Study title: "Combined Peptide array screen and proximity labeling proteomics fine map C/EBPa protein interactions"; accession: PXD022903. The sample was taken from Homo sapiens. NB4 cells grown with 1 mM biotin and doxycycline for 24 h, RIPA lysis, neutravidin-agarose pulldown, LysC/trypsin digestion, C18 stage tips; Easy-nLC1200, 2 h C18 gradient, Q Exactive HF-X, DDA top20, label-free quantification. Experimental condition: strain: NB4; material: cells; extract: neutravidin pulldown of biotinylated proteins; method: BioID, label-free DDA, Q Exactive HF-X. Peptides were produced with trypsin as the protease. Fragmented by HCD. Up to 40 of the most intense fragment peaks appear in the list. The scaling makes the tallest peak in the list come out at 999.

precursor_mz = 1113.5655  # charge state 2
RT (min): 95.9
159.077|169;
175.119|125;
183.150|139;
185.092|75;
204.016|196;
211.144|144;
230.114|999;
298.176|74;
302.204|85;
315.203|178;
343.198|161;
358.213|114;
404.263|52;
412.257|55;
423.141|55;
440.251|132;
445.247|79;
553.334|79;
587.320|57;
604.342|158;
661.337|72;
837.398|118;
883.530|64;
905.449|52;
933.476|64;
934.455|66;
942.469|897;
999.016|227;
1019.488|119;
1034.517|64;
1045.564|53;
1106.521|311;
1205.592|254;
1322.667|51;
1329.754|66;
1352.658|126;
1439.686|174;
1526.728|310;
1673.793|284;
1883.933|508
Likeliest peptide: SAALPIFSSFVSNWDEATKR [99%]
Modified residues: none; Elemental formula: C101H152N26O31; Monoisotopic mass: 2225.1117 Da; Mass error: +2.1 ppm; Matched intensity: 86%; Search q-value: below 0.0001; Protein: Ribosomal L1 domain-containing protein 1 (RSL1D1, O76021); Residues: 258-277; Order not shown by the fragments: S1-A2, W14-D15, E16-A17, T18-K19
Peak labels: 175.119 is y1, 404.263 is y3, 604.342 is y5, 905.449 is y7, 1019.488 is y8, 1106.521 is y9, 1205.592 is y10, 1352.658 is y11, 1439.686 is y12, 1526.728 is y13, 1673.793 is y14, 837.398 is y14++, 1883.933 is y16, 942.469 is y16++, 999.016 is y17++, 159.077 is b2, 230.114 is b3, 343.198 is b4, 440.251 is b5, 553.334 is b6, 587.320 is y5-NH3, 315.203 is a4, 412.257 is a5, 183.150 is internal LP-CO, 211.144 is internal LP, 358.213 is internal PIF, 445.247 is internal PIFS